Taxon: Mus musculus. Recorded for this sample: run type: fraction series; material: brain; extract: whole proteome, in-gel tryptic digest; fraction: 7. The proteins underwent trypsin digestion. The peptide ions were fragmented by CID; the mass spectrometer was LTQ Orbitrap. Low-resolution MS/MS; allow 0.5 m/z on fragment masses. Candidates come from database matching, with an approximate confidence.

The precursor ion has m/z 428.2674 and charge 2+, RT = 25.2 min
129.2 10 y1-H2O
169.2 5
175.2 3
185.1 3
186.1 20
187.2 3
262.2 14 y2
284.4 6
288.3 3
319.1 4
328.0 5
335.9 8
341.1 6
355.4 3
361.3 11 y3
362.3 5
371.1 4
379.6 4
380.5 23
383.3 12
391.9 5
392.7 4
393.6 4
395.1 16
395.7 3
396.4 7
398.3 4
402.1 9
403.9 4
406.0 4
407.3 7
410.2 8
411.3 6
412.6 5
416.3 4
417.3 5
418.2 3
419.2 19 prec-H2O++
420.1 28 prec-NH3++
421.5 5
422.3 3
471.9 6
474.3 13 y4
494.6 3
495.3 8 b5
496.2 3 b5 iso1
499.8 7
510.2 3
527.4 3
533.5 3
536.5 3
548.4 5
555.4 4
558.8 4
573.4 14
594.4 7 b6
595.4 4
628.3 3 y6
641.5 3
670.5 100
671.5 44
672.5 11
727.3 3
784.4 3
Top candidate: KVGPLVDK
Posterior probability: 0.85
Mods: none
Molecular formula: C39H70N10O11
Calculated mass: 854.5226 Da
Precursor mass error: -2.7 ppm
Matched intensity: 21%
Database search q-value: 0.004
Protein: Teneurin-2 (Tenm2, Q9WTS5)
Protein's organism: Mus musculus
Precursor neutral mass: 854.520 Da